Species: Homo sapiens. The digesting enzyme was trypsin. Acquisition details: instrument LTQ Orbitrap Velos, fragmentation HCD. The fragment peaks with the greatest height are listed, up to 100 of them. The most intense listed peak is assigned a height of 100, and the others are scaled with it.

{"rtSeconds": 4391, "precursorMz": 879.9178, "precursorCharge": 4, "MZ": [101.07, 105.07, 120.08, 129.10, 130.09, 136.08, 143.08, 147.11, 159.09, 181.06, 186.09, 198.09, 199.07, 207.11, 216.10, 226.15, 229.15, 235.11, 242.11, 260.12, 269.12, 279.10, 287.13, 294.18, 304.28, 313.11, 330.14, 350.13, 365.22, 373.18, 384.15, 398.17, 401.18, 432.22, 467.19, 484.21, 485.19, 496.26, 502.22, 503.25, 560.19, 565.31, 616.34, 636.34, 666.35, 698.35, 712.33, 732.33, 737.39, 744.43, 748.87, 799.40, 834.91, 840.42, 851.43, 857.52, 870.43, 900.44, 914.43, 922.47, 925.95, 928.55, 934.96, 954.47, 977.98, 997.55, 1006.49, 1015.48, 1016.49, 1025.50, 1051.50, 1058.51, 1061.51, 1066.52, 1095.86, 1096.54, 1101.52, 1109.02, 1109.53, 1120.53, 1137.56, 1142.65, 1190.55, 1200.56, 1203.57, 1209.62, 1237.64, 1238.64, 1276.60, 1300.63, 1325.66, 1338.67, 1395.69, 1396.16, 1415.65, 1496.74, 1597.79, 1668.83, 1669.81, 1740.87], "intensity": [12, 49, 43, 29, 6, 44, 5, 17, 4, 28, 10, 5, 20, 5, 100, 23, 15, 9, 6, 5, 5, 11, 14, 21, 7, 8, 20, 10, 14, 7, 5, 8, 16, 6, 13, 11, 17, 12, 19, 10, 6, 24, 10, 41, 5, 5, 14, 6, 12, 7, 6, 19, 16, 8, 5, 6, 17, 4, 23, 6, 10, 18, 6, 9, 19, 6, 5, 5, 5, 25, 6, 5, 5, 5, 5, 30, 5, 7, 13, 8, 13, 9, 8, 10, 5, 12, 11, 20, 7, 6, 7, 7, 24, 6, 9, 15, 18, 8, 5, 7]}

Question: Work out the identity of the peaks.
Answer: 147.11 = y1; 294.18 = y2; 365.22 = y3; 496.26 = y4; 712.33 = y6; 840.42 = y7; 954.47 = y8; 1025.50 = y9; 1096.54 = y10; 1209.62 = y11; 1338.67 = y12; 1395.69 = y13; 698.35 = y13 2+; 1496.74 = y14; 748.87 = y14 2+; 1597.79 = y15; 799.40 = y15 2+; 1668.83 = y16; 834.91 = y16 2+; 870.43 = y17 2+; 977.98 = y19 2+; 1051.50 = y20 2+; 1109.02 = y21 2+; 1190.55 = y22 2+; 216.10 = b2; 330.14 = b3; 401.18 = b4; 502.22 = b5; 1066.52 = b11; 1137.56 = b12; 1300.63 = b13; 1415.65 = b14; 129.10 = y1-H2O; 130.09 = y1-NH3; 925.95 = y18-NH3 2+; 198.09 = b2-H2O; 199.07 = b2-NH3; 313.11 = b3-NH3; 384.15 = b4-NH3; 484.21 = b5-H2O; 485.19 = b5-NH3; 432.22 = b9-H2O 2+; 1120.53 = b12-NH3; 373.18 = a4; 143.08 = int AA; 186.09 = int NA; 207.11 = int AY-CO; 226.15 = int PK; 235.11 = int AY; 242.11 = int TTG-H2O; 260.12 = int TTG; 269.12 = int GPN; 279.10 = int YD; 287.13 = int NAT; 350.13 = int AYD; 565.31 = int PKGPNA; 101.07 = immonium Q; 120.08 = immonium F; 136.08 = immonium Y; 1109.53 = y21 2+ 13C; 1669.81 = y16 13C

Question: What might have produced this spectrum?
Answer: SQNATPKGPNAAYDFSQAATTGELAANKSEMAFK
ID confidence: 0.99

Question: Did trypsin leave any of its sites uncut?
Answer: Number missed: 2, directly after K7 and K28.

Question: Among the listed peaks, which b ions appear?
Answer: b2, b3, b4, b5, b11, b12, b13 and b14.

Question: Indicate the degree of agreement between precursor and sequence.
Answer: With a calculated m/z of 879.9230, the error comes to -5.9 ppm.

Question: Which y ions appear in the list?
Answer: y1, y2, y3, y4, y6, y7, y8, y9, y10, y11, y12, y13, y14, y15, y16, y17, y19, y20, y21 and y22.